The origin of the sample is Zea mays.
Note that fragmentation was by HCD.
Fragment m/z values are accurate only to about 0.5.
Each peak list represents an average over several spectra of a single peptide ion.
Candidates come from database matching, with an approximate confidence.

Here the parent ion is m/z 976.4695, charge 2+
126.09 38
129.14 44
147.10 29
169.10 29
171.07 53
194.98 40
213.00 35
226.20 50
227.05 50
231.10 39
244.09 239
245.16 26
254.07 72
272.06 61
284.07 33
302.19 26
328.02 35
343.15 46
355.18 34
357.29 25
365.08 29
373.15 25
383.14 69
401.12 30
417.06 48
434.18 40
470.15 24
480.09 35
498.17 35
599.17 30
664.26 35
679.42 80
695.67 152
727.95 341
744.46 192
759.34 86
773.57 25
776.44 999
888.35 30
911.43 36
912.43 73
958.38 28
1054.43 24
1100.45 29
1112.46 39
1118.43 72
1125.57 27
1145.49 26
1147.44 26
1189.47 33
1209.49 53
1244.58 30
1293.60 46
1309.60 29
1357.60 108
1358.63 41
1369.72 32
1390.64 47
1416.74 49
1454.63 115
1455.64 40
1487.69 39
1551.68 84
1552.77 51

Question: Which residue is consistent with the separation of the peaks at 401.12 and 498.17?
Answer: Here the gap is 97.05, a match for proline (P) with its residue mass of 97.05.

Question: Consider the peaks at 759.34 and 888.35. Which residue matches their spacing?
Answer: The separation is 129.01, consistent with glutamate (E) at residue mass 129.04.

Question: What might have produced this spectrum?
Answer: VATEPPPAATEEPGM(+15.99)DVPK
How sure: very high, 99%

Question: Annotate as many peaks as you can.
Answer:
mz,ion
776.44,y15²⁺
727.95,y14²⁺
244.09,y2 or a3
1454.63,y14
1357.60,y13
759.34,y7
1551.68,y15
679.42,y13²⁺
254.07,b3-H2O
1118.43,y10
383.14,b4-H2O
272.06,b3
171.07,b2
1552.77,y15 isotope
227.05,y2-NH3
226.20,y2-H2O
343.15,y3
129.14,y1-H2O
1358.63,y13 isotope
1455.64,y14 isotope
498.17,b5
664.26,a7
1189.47,y11
888.35,y8
401.12,b4
147.10,y1
1100.45,y10-H2O
373.15,a4
470.15,a5

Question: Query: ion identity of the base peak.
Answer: The annotation at m/z 776.44 is y15²⁺, which stands for the last 15 residues (PPPAATEEPGMDVPK), charge 2+.

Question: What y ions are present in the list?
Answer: y1, y3, y7, y8, y10, y11, y13, y14 and y15.

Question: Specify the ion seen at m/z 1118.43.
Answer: Ion y10 is the peak at m/z 1118.43: the last 10 residues (TEEPGMDVPK), charge 1+.

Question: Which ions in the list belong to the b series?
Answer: b2, b3, b4 and b5.